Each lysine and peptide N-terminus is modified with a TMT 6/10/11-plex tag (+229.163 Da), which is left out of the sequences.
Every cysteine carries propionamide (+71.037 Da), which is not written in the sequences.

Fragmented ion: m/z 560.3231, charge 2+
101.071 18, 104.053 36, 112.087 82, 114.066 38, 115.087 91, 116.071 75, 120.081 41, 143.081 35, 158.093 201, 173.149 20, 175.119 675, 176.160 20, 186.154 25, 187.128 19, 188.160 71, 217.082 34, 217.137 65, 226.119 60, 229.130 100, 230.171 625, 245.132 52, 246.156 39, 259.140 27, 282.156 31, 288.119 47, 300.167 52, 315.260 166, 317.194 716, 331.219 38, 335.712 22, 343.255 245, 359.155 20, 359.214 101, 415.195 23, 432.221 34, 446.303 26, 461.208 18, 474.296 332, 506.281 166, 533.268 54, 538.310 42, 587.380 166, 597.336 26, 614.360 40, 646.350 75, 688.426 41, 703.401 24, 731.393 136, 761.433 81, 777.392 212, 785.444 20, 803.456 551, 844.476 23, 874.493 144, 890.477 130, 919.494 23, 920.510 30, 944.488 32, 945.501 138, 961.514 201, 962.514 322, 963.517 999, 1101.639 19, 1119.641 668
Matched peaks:
M immonium: 104.05
R-17 immonium: 112.09
internal AA-28: 115.09
internal AA: 143.08
y1-17: 158.09
y1: 175.12
internal TD: 217.08
internal MI-28: 217.14
y2-17: 229.13
intact tag: 230.17
internal MI: 245.13
y2: 246.16
internal TDA: 288.12
y3-17: 300.17
a1: 315.26
y3: 317.19
b1: 343.26
internal TDAA: 359.16
y4-17: 415.20
y4: 432.22
a2: 446.30
internal MITD: 461.21
b2: 474.30
y5: 533.27
b3: 587.38
y6: 646.35
b4: 688.43
y7: 777.39
b5-18: 785.44
b5: 803.46
b6: 874.49
parent: 1119.64
Top hit: LMITDAAR, probability 99%
Modifications: only the fixed ones
Error: -0.4 ppm
Intensity explained: 65%
Cleavages seen: 7 of 7
Protein: Microtubule-associated protein 1B (Map1b, P14873)
Location: 126-133
Taxon: Mus musculus
Observed mass: 1118.632 Da
Order not shown by the fragments: none

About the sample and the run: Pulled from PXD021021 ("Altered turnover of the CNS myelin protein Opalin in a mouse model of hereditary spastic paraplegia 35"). Organism(s): Mus musculus. Sample conditions: material: brain myelin; mixed conditions: wild type and FA2H knockout at 6, 13 and 17 months. Enzyme: trypsin. Mass spectrometer: LTQ Orbitrap Velos. These are deconvoluted peaks, so an ion of higher charge, the precursor included, can appear at its 1+ m/z.